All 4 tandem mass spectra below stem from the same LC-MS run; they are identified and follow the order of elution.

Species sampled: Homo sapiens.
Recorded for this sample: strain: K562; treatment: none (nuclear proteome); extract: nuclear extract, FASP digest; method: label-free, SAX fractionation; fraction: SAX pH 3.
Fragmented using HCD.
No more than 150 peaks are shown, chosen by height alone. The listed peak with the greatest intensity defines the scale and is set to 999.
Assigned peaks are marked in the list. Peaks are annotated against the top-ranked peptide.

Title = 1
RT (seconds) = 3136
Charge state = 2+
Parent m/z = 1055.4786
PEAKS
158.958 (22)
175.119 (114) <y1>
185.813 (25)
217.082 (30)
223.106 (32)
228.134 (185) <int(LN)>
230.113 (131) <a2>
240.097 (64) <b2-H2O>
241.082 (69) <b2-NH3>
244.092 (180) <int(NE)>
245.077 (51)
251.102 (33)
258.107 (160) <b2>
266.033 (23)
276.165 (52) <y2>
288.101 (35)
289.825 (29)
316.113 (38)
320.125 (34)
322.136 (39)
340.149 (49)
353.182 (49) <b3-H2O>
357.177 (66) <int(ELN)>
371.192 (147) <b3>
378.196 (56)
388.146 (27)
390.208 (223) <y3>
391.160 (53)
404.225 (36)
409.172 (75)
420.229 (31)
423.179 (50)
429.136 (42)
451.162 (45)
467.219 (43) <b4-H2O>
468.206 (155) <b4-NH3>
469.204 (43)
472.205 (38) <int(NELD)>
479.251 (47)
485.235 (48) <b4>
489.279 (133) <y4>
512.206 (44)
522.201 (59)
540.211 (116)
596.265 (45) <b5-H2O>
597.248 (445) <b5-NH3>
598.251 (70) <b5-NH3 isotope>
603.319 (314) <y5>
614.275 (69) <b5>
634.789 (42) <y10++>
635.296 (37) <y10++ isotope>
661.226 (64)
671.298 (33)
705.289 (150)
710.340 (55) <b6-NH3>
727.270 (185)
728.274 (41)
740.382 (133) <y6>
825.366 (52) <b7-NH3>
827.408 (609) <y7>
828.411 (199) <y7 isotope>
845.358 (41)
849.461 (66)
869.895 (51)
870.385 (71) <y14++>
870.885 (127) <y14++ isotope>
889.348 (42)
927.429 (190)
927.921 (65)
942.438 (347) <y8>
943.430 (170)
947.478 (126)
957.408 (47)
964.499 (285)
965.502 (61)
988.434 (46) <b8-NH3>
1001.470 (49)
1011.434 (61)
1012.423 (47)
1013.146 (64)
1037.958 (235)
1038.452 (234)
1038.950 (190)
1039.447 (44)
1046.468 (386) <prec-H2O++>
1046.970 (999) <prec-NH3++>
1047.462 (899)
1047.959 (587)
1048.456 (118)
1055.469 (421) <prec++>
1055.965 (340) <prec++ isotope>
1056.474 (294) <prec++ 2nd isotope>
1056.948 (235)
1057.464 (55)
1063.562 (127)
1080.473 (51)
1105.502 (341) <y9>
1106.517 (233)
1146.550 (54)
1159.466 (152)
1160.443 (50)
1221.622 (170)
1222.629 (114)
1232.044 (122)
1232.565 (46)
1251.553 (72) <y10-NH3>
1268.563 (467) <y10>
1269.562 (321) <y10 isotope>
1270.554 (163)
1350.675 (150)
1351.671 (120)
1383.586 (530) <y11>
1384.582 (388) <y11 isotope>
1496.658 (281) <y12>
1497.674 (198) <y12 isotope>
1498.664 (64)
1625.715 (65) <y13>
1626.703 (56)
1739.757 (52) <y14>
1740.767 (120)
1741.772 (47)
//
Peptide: QELNELDYYDSHNVNTR
Reliability: confident, 99%
Next best: none

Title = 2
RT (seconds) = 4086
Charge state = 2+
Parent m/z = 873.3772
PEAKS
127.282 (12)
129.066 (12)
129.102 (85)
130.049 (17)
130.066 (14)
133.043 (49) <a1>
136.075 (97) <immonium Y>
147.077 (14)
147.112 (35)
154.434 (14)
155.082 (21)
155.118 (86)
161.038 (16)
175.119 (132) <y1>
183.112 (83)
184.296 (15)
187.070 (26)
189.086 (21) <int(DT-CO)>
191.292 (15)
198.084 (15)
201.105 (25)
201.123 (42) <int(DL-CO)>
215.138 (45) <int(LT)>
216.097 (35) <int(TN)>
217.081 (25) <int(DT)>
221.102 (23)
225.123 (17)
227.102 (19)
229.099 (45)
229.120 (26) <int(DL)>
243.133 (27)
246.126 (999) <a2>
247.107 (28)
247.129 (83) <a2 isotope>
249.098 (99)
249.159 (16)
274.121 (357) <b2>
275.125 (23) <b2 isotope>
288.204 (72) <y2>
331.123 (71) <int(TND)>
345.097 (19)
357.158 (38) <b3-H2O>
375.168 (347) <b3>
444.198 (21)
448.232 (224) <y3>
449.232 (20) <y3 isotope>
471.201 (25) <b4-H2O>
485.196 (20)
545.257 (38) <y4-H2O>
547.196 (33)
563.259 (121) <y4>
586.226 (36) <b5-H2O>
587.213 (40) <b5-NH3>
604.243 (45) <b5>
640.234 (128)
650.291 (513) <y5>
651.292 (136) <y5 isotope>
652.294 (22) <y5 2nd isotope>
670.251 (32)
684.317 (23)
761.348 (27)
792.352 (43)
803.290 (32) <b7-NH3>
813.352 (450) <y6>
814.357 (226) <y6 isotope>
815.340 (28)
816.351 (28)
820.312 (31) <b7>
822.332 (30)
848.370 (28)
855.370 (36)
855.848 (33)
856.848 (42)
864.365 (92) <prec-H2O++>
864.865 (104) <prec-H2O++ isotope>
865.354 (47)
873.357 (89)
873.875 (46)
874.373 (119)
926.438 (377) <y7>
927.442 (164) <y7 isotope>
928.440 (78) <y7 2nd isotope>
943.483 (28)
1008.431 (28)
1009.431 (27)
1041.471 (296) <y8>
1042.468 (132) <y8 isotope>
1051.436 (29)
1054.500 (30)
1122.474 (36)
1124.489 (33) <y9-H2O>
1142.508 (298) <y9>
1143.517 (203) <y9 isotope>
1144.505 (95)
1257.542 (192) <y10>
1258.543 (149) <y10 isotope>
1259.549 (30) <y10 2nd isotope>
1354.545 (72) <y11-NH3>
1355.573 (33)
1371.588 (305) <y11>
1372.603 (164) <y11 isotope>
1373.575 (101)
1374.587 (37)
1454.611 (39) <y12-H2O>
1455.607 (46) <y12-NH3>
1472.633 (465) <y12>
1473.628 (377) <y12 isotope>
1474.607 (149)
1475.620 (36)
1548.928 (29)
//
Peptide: C(cam)LTNDTDLYSDC(cam)LR
Reliability: confident, 99%
Next best: none

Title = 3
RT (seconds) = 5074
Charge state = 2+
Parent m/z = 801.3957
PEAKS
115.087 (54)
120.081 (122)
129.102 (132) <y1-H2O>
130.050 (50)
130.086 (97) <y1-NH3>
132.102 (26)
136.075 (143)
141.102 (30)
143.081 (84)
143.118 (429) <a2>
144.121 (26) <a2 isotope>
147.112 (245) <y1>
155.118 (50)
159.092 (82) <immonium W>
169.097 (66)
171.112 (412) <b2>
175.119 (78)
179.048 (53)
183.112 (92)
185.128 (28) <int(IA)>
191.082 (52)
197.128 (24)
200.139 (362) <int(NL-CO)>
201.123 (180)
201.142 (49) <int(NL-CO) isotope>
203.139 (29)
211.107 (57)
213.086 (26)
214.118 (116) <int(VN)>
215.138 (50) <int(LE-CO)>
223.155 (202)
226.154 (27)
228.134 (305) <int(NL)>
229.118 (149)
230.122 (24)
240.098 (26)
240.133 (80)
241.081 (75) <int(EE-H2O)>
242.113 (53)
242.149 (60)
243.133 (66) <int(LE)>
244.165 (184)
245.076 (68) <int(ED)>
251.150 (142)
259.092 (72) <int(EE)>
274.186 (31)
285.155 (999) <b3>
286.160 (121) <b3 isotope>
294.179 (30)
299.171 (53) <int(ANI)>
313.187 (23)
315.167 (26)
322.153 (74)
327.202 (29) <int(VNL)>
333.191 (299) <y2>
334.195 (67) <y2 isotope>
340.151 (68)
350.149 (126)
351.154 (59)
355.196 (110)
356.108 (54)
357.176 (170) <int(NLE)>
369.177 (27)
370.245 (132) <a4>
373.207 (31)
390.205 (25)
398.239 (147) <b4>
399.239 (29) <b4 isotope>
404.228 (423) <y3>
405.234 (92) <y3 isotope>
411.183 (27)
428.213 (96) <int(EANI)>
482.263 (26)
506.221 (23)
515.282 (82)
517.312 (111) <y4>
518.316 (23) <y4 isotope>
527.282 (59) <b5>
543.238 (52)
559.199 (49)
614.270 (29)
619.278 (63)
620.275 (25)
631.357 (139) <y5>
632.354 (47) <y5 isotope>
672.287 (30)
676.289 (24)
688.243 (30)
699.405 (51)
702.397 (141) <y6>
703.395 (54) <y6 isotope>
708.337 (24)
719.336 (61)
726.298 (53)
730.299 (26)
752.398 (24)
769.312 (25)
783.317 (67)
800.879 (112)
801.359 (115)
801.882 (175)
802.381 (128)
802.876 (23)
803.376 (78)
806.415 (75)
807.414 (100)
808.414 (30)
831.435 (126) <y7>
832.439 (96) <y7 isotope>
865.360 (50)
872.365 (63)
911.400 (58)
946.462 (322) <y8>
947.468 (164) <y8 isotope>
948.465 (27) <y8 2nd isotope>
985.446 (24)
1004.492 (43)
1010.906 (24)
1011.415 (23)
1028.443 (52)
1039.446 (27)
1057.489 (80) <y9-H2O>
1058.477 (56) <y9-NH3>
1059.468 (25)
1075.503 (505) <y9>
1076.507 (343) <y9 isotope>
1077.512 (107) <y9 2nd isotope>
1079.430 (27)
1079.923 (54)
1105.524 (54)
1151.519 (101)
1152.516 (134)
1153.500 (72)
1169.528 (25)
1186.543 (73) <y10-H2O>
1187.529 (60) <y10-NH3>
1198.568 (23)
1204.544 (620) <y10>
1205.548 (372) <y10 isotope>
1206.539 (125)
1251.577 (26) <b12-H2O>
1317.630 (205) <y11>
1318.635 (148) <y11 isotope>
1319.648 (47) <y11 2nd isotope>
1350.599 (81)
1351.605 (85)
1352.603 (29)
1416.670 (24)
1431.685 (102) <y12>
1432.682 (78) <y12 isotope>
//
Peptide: AVNLEEDEANIAWK
Reliability: confident, 99%
Next best: none

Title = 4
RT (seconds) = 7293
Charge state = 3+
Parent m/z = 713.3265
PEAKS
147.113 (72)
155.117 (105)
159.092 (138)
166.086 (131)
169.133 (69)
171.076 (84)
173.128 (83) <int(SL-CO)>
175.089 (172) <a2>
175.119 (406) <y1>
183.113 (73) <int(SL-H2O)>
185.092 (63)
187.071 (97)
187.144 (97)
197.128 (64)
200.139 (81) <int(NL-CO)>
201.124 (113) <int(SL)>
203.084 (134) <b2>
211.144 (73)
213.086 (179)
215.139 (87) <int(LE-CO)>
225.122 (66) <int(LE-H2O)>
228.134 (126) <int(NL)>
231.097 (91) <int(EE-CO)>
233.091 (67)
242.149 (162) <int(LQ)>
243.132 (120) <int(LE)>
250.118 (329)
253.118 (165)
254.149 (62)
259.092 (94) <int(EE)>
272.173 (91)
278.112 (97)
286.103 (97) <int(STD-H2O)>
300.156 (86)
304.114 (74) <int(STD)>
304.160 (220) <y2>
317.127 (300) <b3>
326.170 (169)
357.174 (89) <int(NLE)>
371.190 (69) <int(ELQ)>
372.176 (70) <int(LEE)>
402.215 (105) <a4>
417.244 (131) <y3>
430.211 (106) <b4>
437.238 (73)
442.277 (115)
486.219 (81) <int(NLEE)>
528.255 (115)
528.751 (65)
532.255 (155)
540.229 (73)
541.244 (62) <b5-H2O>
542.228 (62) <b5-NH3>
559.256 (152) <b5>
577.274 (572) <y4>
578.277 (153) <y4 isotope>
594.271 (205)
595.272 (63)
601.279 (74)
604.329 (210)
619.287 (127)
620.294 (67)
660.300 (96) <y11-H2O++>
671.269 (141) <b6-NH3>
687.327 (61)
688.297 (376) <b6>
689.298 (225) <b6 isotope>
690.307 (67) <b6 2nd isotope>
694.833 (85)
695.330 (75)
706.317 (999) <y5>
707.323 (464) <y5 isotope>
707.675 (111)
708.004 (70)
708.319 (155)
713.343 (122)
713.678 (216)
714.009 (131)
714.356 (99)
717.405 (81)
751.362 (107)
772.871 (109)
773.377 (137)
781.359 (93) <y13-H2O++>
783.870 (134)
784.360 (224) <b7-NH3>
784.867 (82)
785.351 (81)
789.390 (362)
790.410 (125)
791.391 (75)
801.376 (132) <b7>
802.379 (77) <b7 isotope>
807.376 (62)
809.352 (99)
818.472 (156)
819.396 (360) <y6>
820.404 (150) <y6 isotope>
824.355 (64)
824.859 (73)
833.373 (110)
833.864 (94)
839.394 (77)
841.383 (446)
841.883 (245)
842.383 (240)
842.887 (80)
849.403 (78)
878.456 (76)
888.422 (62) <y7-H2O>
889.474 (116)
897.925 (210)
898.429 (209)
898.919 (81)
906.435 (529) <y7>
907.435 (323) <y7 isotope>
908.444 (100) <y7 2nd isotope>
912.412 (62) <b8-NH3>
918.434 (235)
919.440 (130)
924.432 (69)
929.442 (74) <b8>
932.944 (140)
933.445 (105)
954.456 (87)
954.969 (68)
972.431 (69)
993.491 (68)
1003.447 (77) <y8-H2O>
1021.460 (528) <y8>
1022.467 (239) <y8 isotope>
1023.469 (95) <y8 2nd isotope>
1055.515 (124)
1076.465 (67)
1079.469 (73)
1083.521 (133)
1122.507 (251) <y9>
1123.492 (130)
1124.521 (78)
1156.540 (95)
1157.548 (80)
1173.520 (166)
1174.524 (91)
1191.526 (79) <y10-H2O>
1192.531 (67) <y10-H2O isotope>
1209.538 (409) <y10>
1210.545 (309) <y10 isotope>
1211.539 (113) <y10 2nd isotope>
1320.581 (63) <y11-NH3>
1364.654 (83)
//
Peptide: MANLEELQSTDSLEC(cam)LER
Reliability: confident, 99%
Next best: none